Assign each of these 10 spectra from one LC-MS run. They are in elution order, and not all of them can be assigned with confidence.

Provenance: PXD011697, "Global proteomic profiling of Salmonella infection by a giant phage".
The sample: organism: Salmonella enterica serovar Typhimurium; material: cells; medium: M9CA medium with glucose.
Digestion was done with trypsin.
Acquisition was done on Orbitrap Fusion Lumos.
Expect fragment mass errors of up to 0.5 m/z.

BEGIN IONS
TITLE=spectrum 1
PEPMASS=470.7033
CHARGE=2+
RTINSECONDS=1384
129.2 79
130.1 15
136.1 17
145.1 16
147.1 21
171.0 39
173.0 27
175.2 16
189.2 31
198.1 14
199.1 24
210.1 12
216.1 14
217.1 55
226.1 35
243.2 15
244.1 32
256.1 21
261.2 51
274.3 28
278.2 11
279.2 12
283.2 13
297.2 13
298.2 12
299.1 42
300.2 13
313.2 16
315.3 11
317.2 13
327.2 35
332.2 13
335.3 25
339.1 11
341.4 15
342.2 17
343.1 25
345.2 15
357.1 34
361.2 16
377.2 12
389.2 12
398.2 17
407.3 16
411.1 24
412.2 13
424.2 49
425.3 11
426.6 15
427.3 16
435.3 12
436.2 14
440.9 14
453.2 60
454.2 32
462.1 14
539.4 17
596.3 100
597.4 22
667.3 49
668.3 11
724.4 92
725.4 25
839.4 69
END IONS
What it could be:
1) TN(+0.98)GAGDYNK	98%
Interpreted peaks: 129.2 -> y1-H2O; 136.1 -> imm Y; 147.1 -> y1; 189.2 -> a2; 199.1 -> b2-H2O; 217.1 -> b2; 243.2 -> y2-H2O; 256.1 -> b3-H2O; 261.2 -> y2; 274.3 -> b3; 327.2 -> b4-H2O; 345.2 -> b4; 424.2 -> y3; 425.3 -> y3 isotope; 539.4 -> y4; 596.3 -> y5; 597.4 -> y5 isotope; 667.3 -> y6; 668.3 -> y6 isotope; 724.4 -> y7; 725.4 -> y7 isotope; 839.4 -> y8

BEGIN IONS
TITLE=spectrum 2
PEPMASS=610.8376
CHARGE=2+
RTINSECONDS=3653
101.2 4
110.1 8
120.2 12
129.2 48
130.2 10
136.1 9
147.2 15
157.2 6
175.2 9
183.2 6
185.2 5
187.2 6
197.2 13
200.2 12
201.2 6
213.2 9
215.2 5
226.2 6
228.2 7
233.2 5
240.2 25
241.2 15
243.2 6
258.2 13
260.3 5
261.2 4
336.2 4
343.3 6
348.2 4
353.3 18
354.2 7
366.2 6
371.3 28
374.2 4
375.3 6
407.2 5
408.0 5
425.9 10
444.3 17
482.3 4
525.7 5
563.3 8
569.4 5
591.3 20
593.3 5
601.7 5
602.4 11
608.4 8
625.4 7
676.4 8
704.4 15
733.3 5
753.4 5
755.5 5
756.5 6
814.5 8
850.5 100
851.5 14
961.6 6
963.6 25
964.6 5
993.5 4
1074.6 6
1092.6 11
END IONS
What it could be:
1) KEIPQW(+31.99)FIK	90%
Interpreted peaks: 101.2 -> a1; 120.2 -> imm F; 129.2 -> y1-H2O; 147.2 -> y1; 240.2 -> b2-H2O; 243.2 -> y2-NH3; 258.2 -> b2; 260.3 -> y2; 343.3 -> a3; 353.3 -> b3-H2O; 371.3 -> b3; 407.2 -> y3; 425.9 -> y6^2; 608.4 -> y4-NH3; 625.4 -> y4; 753.4 -> y5; 814.5 -> b6; 850.5 -> y6; 851.5 -> y6 isotope; 961.6 -> b7; 963.6 -> y7; 964.6 -> y7 isotope; 1092.6 -> y8

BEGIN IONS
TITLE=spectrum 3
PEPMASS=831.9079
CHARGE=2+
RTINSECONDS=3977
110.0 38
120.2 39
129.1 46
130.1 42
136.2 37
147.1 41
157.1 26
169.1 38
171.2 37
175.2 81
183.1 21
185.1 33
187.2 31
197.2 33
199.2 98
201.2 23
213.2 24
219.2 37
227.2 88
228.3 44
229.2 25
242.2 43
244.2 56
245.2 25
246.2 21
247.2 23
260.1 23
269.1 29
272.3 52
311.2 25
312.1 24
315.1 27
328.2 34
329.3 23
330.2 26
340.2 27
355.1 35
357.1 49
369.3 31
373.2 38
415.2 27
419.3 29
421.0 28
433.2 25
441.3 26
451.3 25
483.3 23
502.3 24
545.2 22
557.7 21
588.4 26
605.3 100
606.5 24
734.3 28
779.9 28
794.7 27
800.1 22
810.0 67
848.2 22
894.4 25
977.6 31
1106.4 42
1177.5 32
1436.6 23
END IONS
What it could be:
1) LLTSAAQ(+0.98)ENEPFWR	95%
Interpreted peaks: 120.2 -> imm F; 157.1 -> y1-H2O; 175.2 -> y1; 199.2 -> a2; 227.2 -> b2; 311.2 -> b3-NH3; 328.2 -> b3; 415.2 -> b4; 605.3 -> y4; 606.5 -> y4 isotope; 734.3 -> y5; 977.6 -> y7; 1106.4 -> y8; 1177.5 -> y9; 1436.6 -> y12

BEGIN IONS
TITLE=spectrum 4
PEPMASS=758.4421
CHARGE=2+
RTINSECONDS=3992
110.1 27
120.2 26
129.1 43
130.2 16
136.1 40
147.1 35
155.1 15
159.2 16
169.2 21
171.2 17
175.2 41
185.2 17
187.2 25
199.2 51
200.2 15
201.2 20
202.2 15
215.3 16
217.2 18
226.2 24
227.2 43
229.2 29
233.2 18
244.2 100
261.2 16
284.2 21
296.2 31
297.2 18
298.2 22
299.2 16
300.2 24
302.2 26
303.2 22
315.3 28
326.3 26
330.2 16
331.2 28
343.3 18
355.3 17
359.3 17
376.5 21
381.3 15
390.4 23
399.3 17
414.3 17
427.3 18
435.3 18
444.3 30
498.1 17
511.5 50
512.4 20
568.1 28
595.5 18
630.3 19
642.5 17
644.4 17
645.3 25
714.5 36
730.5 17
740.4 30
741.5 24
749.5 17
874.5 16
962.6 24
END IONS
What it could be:
1) LIVVEK(+57.02)FSVEAPK	70%
Interpreted peaks: 120.2 -> imm F; 129.1 -> y1-H2O; 147.1 -> y1; 199.2 -> a2; 226.2 -> y2-H2O; 227.2 -> b2; 244.2 -> y2; 298.2 -> a3 or y3-NH3; 315.3 -> y3; 326.3 -> b3; 444.3 -> y4; 630.3 -> y6; 645.3 -> y11^2; 749.5 -> precursor-H2O^2; 962.6 -> y8

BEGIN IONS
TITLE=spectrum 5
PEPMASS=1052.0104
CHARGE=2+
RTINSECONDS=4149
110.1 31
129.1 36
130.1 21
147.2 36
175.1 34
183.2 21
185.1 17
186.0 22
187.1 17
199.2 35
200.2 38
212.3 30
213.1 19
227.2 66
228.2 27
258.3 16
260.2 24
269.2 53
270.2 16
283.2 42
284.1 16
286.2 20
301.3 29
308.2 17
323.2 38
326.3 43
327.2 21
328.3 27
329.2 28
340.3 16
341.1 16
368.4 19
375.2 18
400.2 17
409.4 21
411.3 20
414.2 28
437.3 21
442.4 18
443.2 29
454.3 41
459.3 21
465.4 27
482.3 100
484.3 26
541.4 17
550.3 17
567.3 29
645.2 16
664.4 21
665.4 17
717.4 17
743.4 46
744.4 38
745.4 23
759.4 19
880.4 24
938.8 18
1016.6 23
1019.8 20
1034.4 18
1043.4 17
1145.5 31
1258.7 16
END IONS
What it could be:
1) (+26.02)-QGGANIDYLEQENYPPLR	90%
Interpreted peaks: 175.1 -> y1; 212.3 -> b2; 269.2 -> b3; 323.2 -> b4-NH3; 340.3 -> b4; 437.3 -> b5-NH3; 454.3 -> b5; 465.4 -> y4-NH3; 482.3 -> y4; 550.3 -> b6-NH3; 567.3 -> b6; 664.4 -> b7-H2O; 759.4 -> y6; 1016.6 -> y8; 1145.5 -> y9; 1258.7 -> y10

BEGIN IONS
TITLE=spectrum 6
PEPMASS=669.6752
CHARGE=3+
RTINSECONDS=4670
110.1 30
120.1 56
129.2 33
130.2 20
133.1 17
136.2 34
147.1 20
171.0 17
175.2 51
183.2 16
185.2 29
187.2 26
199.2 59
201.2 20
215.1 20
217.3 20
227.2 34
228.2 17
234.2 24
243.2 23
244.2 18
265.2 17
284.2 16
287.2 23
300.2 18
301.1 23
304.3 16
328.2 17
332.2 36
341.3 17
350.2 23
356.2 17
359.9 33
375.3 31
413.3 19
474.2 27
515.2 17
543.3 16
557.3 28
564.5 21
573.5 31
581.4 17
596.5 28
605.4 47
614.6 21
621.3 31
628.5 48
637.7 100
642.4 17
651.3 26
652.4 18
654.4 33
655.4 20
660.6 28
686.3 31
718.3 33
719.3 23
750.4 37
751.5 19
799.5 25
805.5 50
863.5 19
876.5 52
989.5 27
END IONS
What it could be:
1) LLETQGIADTTLEM(+15.99)VAER with an M+1 precursor	99%
Interpreted peaks: 175.2 -> y1; 199.2 -> a2; 227.2 -> b2; 287.2 -> y2-NH3; 304.3 -> y2; 356.2 -> b3; 375.3 -> y3; 474.2 -> y4; 621.3 -> y5; 642.4 -> b6; 750.4 -> y6; 751.5 -> y6 isotope; 863.5 -> y7

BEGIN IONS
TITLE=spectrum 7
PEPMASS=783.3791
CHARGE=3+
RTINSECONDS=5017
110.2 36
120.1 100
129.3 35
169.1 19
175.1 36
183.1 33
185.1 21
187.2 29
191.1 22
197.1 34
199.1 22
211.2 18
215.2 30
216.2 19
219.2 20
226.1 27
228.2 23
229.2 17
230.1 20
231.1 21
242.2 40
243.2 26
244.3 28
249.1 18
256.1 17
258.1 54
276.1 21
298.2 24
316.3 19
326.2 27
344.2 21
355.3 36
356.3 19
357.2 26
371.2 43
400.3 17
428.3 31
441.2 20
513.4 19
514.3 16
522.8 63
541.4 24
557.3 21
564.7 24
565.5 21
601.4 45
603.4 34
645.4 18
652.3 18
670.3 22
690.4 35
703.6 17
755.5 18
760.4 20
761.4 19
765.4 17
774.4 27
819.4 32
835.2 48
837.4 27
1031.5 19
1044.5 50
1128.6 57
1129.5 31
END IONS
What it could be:
1) GAM(+15.99)LDVFSQEPLPQESPLW(+31.99)R	35%
Interpreted peaks: 120.1 -> imm F; 129.3 -> b2; 175.1 -> y1; 197.1 -> y2^2; 258.1 -> b3-H2O; 276.1 -> b3; 371.2 -> b4-H2O; 522.8 -> y8^2; 603.4 -> y4 or b6; 690.4 -> y5; 765.4 -> b14^2; 819.4 -> y6; 837.4 -> b8; 1044.5 -> y8

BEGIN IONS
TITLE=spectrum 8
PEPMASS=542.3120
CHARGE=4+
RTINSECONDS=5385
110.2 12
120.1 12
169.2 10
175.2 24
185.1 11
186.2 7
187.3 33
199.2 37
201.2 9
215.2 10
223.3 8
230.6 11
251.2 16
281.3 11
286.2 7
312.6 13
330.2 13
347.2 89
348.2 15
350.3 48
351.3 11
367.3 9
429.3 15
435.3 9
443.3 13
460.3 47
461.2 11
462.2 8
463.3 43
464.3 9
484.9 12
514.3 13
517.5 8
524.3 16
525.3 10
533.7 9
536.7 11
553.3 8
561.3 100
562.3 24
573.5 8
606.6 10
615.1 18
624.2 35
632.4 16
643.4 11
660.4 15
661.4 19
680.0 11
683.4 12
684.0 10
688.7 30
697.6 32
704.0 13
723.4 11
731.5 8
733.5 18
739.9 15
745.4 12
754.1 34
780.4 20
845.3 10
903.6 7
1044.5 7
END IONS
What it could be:
1) VLHLPTVAEK(+57.02)TFLVTIGDR	70%
Interpreted peaks: 110.2 -> imm H; 120.1 -> imm F; 175.2 -> y1; 185.1 -> a2; 223.3 -> b4-H2O^2; 330.2 -> y3-NH3; 347.2 -> y3; 350.3 -> b3; 351.3 -> b3 isotope; 435.3 -> a4; 460.3 -> y4; 461.2 -> y4 isotope; 463.3 -> b4; 464.3 -> b4 isotope; 561.3 -> y5; 562.3 -> y5 isotope; 573.5 -> b10^2; 615.1 -> b11-H2O^2; 624.2 -> b11^2; 643.4 -> b6-H2O or y6-NH3; 660.4 -> y6; 661.4 -> b6; 697.6 -> b12^2; 704.0 -> y12^2; 754.1 -> b13^2; 845.3 -> b15-H2O^2; 903.6 -> y8-NH3

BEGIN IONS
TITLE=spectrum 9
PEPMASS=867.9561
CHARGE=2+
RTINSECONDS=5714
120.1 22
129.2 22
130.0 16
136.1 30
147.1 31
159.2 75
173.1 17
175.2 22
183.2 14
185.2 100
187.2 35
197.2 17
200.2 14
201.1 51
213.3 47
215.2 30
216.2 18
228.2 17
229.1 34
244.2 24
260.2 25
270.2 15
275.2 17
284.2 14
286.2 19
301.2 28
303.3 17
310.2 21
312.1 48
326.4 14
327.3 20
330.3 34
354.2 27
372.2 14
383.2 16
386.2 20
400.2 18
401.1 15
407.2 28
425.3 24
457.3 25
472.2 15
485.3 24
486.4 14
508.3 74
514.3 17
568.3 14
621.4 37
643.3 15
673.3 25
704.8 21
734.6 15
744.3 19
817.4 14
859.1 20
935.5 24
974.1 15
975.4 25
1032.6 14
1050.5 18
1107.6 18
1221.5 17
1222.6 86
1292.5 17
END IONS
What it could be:
1) VLGGWN(+0.98)GDSNLITFLK	95%
Interpreted peaks: 120.1 -> imm F; 147.1 -> y1; 159.2 -> imm W; 185.2 -> a2; 213.3 -> b2; 260.2 -> y2; 270.2 -> b3; 327.3 -> b4; 407.2 -> y3; 485.3 -> a5; 508.3 -> y4; 621.4 -> y5; 704.8 -> y12^2; 734.6 -> y6; 859.1 -> precursor-H2O^2; 935.5 -> y8; 1032.6 -> y9-H2O; 1050.5 -> y9; 1107.6 -> y10; 1222.6 -> y11

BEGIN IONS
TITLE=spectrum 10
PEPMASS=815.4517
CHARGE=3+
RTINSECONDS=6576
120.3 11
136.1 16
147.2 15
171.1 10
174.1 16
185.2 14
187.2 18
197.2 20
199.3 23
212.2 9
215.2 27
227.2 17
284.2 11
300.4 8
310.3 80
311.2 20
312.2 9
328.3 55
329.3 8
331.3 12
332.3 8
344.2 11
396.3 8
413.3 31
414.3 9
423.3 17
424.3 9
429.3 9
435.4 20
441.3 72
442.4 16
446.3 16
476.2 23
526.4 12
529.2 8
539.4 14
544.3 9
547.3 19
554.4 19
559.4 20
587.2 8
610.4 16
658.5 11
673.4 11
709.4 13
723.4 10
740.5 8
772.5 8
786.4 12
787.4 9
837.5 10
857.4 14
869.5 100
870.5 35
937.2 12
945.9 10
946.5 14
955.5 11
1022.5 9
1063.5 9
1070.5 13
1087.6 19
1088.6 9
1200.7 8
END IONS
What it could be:
1) ITLIIPTYNAGSLW(+31.99)PNVLDAIK	45%
2) ITLIIPTYNAGSIW(+31.99)PNVLDAIK	45%
Mass alone cannot separate the I and L versions.
Interpreted peaks (top candidate): 136.1 -> imm Y; 147.2 -> y1; 187.2 -> a2; 197.2 -> b2-H2O; 215.2 -> b2; 300.4 -> a3; 310.3 -> b3-H2O; 328.3 -> b3; 331.3 -> y3; 413.3 -> a4; 423.3 -> b4-H2O; 435.4 -> y8^2; 441.3 -> b4; 442.4 -> b4 isotope; 446.3 -> y4; 526.4 -> a5; 544.3 -> y9^2; 554.4 -> b5; 559.4 -> y5; 658.5 -> y6; 772.5 -> y7; 869.5 -> y8; 870.5 -> y8 isotope; 945.9 -> y17^2; 1087.6 -> y9; 1088.6 -> y9 isotope; 1200.7 -> y10